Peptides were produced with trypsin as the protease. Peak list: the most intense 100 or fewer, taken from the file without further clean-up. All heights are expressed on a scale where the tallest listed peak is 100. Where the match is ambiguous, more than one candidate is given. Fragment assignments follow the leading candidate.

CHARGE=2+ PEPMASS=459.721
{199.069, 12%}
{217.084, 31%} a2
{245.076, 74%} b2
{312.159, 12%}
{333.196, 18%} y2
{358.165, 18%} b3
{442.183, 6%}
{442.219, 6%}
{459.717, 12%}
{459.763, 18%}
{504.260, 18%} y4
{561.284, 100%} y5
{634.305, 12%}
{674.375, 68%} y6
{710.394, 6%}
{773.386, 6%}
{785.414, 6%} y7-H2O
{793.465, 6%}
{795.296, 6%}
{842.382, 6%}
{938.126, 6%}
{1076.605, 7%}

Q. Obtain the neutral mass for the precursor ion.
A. 917.427 Da = 2 × (m/z − 1.00728).

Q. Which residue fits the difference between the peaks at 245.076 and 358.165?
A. The distance between the peaks is 113.089, which fits the residue mass of leucine or isoleucine (L/I), 113.084.

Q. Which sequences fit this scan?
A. DEIGGNWK, 99%